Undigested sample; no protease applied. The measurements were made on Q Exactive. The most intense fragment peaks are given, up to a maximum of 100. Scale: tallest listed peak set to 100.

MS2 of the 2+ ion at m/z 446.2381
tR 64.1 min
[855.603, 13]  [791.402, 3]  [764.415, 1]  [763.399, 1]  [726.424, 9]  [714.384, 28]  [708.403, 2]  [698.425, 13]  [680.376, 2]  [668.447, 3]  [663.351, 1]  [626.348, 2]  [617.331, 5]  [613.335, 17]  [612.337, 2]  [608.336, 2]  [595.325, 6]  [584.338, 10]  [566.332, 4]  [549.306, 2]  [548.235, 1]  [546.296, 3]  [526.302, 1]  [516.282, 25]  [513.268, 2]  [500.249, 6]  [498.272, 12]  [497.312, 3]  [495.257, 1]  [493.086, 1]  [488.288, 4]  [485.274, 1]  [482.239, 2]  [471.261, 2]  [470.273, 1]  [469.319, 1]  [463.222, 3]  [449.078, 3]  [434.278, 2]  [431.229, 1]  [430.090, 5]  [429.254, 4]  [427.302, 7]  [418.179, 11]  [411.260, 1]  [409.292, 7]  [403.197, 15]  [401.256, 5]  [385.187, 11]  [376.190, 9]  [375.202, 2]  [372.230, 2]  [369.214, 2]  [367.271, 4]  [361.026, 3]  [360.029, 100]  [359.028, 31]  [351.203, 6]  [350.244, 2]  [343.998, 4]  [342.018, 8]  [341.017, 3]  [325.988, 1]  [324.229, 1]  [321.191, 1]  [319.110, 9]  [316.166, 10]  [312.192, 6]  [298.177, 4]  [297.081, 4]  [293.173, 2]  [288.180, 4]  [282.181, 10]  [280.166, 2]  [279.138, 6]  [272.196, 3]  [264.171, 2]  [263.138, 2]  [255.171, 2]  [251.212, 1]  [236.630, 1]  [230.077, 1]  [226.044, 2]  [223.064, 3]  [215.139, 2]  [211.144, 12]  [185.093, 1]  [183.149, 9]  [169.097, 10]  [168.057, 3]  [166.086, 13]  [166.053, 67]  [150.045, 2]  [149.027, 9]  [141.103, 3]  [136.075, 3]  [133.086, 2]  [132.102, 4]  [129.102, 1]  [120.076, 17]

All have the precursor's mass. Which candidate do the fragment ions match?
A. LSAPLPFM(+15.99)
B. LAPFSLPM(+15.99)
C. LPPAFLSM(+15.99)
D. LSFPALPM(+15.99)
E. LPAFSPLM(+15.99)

Chosen: E (LPAFSPLM(+15.99)). Count the b and y ions that match: 3 for A, 7 for B, 4 for C, 4 for D and 10 for E.

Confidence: 99%
Identified fragments: 166.053 [y1], 183.149 [a2], 211.144 [b2], 215.139 [y2-CH4SO], 264.171 [b3-H2O], 279.138 [y2], 280.166 [int(SPL-H2O)], 282.181 [b3], 298.177 [int(SPL)], 312.192 [y3-CH4SO], 316.166 [int(PAF)], 376.190 [y3], 401.256 [a4], 403.197 [int(PAFS)], 429.254 [b4], 463.222 [y4], 488.288 [a5], 498.272 [b5-H2O], 500.249 [int(PAFSP)], 516.282 [b5], 546.296 [y5-CH4SO], 595.325 [b6-H2O], 613.335 [b6], 617.331 [y6-CH4SO], 698.425 [a7], 708.403 [b7-H2O], 714.384 [y7-CH4SO], 726.424 [b7]